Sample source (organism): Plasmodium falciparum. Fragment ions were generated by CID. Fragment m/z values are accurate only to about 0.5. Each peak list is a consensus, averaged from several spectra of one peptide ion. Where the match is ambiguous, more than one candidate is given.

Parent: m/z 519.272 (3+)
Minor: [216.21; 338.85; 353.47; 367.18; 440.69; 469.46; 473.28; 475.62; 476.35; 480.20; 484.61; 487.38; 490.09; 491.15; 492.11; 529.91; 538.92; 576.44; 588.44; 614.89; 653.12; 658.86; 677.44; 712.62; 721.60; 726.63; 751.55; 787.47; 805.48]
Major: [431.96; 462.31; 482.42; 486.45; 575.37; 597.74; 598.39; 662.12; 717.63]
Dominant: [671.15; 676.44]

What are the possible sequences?
  NTKPFYETIEVSK	confident

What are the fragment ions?
- y4, 462.31
- y5, 575.37
- y6, 676.44
- y6++, 338.85
- y7, 805.48
- y11++, 671.15
- y12++, 721.60
- b5, 588.44
- b6, 751.55
- b7++, 440.69
- b8++, 491.15
- b11++, 662.12
- y7-H2O, 787.47
- y12-H2O++, 712.62
- b6-H2O++, 367.18
- b7-H2O++, 431.96
- b8-H2O++, 482.42
- b9-H2O++, 538.92
- b2 or y2-H2O, 216.21
- y5 isotope, 576.44
- y6 isotope, 677.44

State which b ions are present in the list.
b5, b6, b7, b8 and b11.

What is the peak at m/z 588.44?
Peak at m/z 588.44, assigned b5: the first 5 residues (NTKPF), charge 1+.